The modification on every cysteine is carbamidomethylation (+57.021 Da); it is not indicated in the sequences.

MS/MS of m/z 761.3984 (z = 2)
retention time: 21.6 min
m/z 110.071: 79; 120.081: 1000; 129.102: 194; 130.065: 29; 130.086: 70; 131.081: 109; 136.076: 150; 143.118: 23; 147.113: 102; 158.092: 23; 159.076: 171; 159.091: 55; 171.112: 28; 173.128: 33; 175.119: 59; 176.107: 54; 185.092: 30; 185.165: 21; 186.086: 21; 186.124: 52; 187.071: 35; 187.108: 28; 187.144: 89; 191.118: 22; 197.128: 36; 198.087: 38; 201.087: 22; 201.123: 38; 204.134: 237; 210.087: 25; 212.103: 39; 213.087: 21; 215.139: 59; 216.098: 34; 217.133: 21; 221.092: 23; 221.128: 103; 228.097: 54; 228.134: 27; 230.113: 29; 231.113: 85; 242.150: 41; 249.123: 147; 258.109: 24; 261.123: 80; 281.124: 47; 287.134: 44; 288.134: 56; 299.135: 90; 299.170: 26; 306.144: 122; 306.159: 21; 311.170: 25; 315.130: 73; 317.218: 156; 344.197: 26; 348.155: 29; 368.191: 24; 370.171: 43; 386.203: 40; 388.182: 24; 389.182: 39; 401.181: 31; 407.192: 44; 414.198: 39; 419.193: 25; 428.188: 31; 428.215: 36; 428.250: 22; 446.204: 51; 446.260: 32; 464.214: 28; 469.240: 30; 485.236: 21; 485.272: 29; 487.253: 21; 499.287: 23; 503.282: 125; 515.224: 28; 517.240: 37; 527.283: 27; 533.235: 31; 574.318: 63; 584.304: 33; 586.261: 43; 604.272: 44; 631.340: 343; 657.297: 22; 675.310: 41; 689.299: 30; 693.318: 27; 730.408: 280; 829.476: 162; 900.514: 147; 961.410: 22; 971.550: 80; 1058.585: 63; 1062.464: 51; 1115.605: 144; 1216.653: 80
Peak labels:
ion	m/z
y1+	147.113
y2+	204.134
y3+	317.218
y4+	446.260
y5+	503.282
y6+	574.318
y7+	631.340
y8+	730.408
y9+	829.476
y10+	900.514
y11+	971.550
y12+	1058.585
y13+	1115.605
y14+	1216.653
b2+	159.076
b3+	306.144
b4+	407.192
b5+	464.214
b8+	693.318
y1-H2O+	129.102
y1-NH3+	130.086
y2-H2O+	186.124
y2-NH3+	187.108
y4-H2O+	428.250
y5-H2O+	485.272
b3-H2O+	288.134
b4-H2O+	389.182
b5-H2O+	446.204
b6-H2O+	533.235
b7-H2O+	604.272
b8-H2O+	675.310
a2+	131.081
internal AV-CO	143.118
internal AV	171.112
internal GAG	186.086
internal GE	187.071
internal GSA-H2O	198.087
internal SAA-H2O	212.103
internal GSA	216.098
internal FT-CO	221.128
internal VGA	228.134
internal SAA	230.113
internal FT-H2O	231.113
internal AAV	242.150
internal FT	249.123
internal AGE	258.109
internal GSAA	287.134
internal GAGE	315.130
immonium F	120.081
Candidate sequences:
  SAFTGSAAVVGAGEIGK (prob. 99%)
Elemental formula: C66H108N18O23; Bonds covered: 15 of 16; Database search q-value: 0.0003; Residues the ladder does not order: S1-A2

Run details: Peptides were generated by digestion with trypsin. Precursors were fragmented using HCD; instrument: Q Exactive.